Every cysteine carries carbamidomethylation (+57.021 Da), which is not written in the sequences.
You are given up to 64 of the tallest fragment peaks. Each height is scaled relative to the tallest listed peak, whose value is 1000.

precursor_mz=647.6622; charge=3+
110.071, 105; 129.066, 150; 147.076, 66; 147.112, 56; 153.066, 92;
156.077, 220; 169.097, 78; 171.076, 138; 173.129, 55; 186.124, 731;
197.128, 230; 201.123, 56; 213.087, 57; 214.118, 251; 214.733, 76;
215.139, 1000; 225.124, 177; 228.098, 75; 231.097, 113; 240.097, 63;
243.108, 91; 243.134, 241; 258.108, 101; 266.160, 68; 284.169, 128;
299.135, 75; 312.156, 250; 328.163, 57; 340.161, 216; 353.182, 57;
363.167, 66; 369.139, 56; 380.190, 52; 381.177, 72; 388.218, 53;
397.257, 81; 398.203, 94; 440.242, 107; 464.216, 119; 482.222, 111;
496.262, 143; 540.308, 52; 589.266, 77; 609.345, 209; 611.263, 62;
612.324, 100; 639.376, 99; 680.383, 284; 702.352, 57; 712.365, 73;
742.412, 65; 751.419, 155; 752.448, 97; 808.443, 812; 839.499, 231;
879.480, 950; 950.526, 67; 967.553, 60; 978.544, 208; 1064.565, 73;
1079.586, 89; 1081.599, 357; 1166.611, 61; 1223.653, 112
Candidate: ELSSTEAGSTVAGAALRPSH 99%
Mods: none | Formula: C80H133N25O31 | Calculated mass: 1939.9599 Da | Bonds covered: 15 of 19 | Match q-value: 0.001 | Precursor neutral mass: 1939.965 Da | Order not shown by the fragments: E1-L2, S3-T5, E6-A7
Peaks accounted for:
- imm(H), 110.071
- int. AG, 129.066
- y1, 156.077
- int. LS-CO, 173.129
- int. LS, 201.123
- int. TE-H2O, 213.087
- a2, 215.139
- b2-H2O, 225.124
- int. TE, 231.097
- int. EAG-H2O, 240.097
- y2, 243.108
- b2, 243.134
- int. EAG, 258.108
- b3-H2O, 312.156
- y3, 340.161
- y9^2+, 440.242
- y4, 496.262
- y5, 609.345
- y13^2+, 612.324
- y6, 680.383
- y15^2+, 712.365
- y7, 751.419
- y8, 808.443
- y9, 879.480
- y10, 978.544
- y11, 1079.586
- y12, 1166.611
- y13, 1223.653

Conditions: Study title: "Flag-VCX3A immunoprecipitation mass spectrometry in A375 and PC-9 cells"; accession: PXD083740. Sample species: Homo sapiens. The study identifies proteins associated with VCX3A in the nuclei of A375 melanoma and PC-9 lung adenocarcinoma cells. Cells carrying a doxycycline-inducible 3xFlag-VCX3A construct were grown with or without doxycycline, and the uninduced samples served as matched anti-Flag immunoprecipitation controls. Sample conditions: material: nuclear extract; genotype: doxycycline-inducible 3xFlag-VCX3A; extract: anti-Flag immunoprecipitate. Cleaved with trypsin. The instrument in this experiment was Q Exactive HF; ions were fragmented by HCD.